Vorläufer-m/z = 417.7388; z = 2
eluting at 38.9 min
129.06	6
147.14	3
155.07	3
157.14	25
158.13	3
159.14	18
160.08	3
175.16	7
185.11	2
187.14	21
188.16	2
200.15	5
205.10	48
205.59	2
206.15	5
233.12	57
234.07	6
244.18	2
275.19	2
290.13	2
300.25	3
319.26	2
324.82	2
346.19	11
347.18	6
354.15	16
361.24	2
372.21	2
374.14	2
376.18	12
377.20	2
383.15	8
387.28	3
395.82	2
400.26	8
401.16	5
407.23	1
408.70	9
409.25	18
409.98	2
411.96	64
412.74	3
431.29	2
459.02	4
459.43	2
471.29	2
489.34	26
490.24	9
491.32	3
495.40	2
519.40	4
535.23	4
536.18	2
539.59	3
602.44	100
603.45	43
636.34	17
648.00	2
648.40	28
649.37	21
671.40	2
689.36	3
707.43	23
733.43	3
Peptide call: TMLLTQK
Certainty: very high
Mods: none | Formula: C36H67N9O11S | Calculated mass: 833.4681 Da | Mass error: -6.0 ppm | Explained intensity: 46% | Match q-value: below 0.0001 | Neutral mass: 833.463 Da
Peak annotations: y1 (147.14) | y2 (275.19) | y3 (376.18) | y4 (489.34) | y5 (602.44) | y6 (733.43) | b2 (233.12) | b3 (346.19) | b4 (459.43) | b6-NH3 (671.40) | a2 (205.10) | prec-H2O^2+ (408.70) | y3 iso1 (377.20) | y4 iso1 (490.24) | y5 iso1 (603.45)

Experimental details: Sample organism: Prymnesium parvum. Bottom-up label-free proteomics of the haptophyte alga Prymnesium parvum strain 12B1, aimed at finding tryptic peptides that confirm expression of the putative giant PKZILLA polyketide synthase proteins. One cell pellet was digested and injected three times as technical replicates. The sample: strain: 12B1; material: lyophilized cell pellet; extract: tryptic peptides (urea/SDS lysate). Protein digestion was performed with trypsin. Peptides were fragmented with CID and the spectra were recorded on Orbitrap Fusion. Fragment masses are of low resolution, good to about 0.5 m/z.